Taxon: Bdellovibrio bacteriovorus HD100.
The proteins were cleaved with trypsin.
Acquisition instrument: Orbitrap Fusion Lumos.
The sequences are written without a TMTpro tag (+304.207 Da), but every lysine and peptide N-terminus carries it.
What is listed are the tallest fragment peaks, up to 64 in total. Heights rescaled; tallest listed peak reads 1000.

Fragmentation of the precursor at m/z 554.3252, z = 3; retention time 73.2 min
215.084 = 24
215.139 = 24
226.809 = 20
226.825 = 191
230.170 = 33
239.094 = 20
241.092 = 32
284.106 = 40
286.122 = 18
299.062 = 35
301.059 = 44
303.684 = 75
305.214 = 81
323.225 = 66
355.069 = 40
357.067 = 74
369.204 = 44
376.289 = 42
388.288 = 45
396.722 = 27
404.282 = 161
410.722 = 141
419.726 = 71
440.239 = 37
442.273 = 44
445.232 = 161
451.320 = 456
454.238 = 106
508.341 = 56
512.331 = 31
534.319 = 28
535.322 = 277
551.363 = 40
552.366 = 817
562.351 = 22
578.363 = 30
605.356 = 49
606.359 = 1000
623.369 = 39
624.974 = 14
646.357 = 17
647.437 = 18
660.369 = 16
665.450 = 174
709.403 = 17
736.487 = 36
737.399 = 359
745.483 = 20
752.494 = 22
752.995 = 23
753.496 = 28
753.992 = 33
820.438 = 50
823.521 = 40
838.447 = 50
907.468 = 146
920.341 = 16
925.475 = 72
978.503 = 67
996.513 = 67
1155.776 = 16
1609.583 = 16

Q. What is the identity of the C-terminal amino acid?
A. Lysine, i.e. K.

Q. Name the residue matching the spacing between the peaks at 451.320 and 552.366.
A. The gap is 101.046, which matches threonine (T), residue mass 101.048.

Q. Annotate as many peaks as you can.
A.
ion	m/z
IT internal	215.139
cleaved tag	305.214
a(1)+	376.289
b(1)+	404.282
y(1)+	451.320
b(2)+	535.322
y(2)+	552.366
a(3)+	578.363
b(3)+	606.359
y(3)-H2O+	647.437
y(3)+	665.450
a(4)+	709.403
y(4)+	736.487
b(4)+	737.399
b(5)-H2O+	820.438
y(5)+	823.521
b(5)+	838.447
b(6)-H2O+	907.468
b(6)+	925.475
b(7)-H2O+	978.503
b(7)+	996.513

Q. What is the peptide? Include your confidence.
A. VMAMTSAITK (confident)

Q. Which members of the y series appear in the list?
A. y1, y2, y3, y4 and y5.

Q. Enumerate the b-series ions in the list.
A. b1, b2, b3, b4, b5, b6 and b7.

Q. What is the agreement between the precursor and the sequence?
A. Calculated m/z 554.3256 implies an error of -0.7 ppm.

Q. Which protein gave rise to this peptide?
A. Calcineurin-like phosphoesterase domain-containing protein (Bd0054, Q6MRM2), residues 386 to 395.